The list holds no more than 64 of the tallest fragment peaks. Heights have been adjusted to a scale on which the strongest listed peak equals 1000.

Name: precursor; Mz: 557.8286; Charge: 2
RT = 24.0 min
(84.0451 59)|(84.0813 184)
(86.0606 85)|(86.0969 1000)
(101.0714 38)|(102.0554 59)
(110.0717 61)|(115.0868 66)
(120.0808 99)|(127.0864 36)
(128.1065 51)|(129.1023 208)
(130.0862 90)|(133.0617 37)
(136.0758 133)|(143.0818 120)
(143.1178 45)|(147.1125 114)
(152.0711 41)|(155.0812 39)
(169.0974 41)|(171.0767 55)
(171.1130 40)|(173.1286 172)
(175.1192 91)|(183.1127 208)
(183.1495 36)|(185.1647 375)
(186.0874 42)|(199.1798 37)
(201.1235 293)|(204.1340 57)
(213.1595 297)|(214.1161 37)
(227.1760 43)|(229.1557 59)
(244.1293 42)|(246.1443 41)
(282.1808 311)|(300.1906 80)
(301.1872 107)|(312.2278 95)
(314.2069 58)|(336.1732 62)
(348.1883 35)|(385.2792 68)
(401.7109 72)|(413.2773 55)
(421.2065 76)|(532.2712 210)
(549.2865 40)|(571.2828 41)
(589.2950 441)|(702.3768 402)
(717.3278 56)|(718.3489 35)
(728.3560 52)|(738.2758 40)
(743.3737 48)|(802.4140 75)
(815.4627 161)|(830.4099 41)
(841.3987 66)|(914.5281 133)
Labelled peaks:
- 84.0813: imm(K-NH3)
- 86.0969: imm(L/I)
- 127.0864: internal GP-CO
- 129.1023: y(1)-H2O
- 130.0862: y(1)-NH3
- 143.1178: internal LG-CO
- 147.1125: y(1)
- 155.0812: internal GP
- 171.1130: internal LG
- 173.1286: a(2)
- 183.1127: b(2)-H2O
- 185.1647: internal VI-CO
- 199.1798: internal IL-CO
- 201.1235: b(2)
- 204.1340: y(2)
- 213.1595: internal VI
- 227.1760: internal IL
- 282.1808: b(3)-H2O
- 300.1906: b(3)
- 314.2069: internal TVI
- 348.1883: y(4)
- 385.2792: a(4)
- 413.2773: b(4)
- 532.2712: y(6)
- 571.2828: y(7)-H2O
- 589.2950: y(7)
- 702.3768: y(8)
- 815.4627: y(9)
- 914.5281: y(10)
Best candidate: VTVILGPSGSGK [99%]
Molecular formula: C49H87N13O16 | Calculated mass: 1113.6394 Da | Intensity explained: 71% | Cleavages seen: 8 of 11 | Source protein: ABC transporter, ATP-binding protein (HMP0721_1941, E6MIV6) | Residues: 35-46 | Species: Pseudoramibacter alactolyticus

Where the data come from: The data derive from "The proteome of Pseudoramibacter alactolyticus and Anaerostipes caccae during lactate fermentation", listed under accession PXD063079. The study covers Anaerostipes caccae and Pseudoramibacter alactolyticus. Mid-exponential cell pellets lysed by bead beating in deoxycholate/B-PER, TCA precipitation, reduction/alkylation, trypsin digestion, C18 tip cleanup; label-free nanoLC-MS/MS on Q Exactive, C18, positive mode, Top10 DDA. Conditions of this sample: material: cells; time: mid-exponential phase. Protease for the digest: trypsin. Acquired on Q Exactive with HCD.